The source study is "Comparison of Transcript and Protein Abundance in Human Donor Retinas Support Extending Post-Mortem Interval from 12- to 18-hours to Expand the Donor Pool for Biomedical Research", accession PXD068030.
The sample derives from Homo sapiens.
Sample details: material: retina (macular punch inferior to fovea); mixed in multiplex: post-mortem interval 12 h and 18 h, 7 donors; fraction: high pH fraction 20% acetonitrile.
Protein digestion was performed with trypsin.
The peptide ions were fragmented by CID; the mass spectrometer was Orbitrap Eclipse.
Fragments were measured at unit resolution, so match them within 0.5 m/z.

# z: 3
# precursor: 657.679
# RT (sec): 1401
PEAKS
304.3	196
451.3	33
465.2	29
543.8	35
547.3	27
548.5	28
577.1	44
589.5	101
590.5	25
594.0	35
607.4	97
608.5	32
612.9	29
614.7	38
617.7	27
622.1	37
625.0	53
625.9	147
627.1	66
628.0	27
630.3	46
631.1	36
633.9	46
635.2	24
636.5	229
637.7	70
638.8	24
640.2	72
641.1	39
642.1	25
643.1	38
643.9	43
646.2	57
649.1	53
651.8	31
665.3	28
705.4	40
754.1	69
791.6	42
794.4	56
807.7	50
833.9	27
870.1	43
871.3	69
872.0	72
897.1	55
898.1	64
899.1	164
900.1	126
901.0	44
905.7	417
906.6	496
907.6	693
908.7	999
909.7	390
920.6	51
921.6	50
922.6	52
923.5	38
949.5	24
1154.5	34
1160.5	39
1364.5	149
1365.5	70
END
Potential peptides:
* (tmtpro)-C(cam)AEENNQVDK(tmtpro)R, probability 99%
Modifications: a TMTpro tag on the N-terminus, carbamidomethylation on C1 and a TMTpro tag on K10; Matched intensity: 38%; Backbone bonds with an ion: 7 of 10; Source protein: Excitatory amino acid transporter 3 (SLC1A1, P43005); Residues: 343-353; Order not fixed by the main ion series: A2-E3, Q7-D9
Labelled peaks: y2 607.4; y2 2+ 304.3; y5 949.5; y10 2+ 754.1; b1 465.2; b3 665.3; b4 794.4; b5 908.7; b9 1364.5; b10 2+ 899.1; y3-NH3 705.4; y7 2+ or y2-H2O 589.5; y2 M+1 608.5; b5 M+1 909.7; b9 M+1 1365.5